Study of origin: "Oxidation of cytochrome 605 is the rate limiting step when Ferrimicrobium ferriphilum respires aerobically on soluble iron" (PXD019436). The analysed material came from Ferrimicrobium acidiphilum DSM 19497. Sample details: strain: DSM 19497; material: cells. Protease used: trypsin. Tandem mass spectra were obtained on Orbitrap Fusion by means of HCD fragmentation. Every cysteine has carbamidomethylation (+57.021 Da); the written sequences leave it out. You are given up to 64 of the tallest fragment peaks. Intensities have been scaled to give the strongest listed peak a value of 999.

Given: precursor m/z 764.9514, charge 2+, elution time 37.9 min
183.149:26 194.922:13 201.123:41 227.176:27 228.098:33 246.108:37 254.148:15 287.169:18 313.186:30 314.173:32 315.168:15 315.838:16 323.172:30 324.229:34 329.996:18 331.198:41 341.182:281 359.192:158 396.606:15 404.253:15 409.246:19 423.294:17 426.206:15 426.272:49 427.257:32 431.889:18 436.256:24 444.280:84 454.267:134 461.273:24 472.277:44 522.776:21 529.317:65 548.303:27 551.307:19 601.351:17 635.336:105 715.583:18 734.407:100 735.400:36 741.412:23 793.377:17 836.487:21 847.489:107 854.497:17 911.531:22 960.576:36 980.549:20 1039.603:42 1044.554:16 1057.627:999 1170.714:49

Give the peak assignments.
404.253 [y(4)], 461.273 [y(5) +G], 548.303 [y(6) +S], 635.336 [y(7) +S], 734.407 [y(8) +V], 847.489 [y(9) +I], 960.576 [y(10) +I], 1057.627 [y(11) +P], 529.317 [y(11)++], 1170.714 [y(12) +I], 201.123 [b(2) +LS], 359.192 [b(4) +GT], 472.277 [b(5) +I], 341.182 [b(4)-H2O], 454.267 [b(5)-H2O], 331.198 [a(4)], 444.280 [a(5)], 227.176 [int II], 228.098 [int SGT-H2O], 246.108 [int SGT], 315.168 [int GSLG], 324.229 [int IPI]

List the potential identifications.
LSGTIPIIVSSGSLGK
Estimated confidence: firm

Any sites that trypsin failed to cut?
No.

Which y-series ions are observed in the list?
y4, y5, y6, y7, y8, y9, y10, y11 and y12.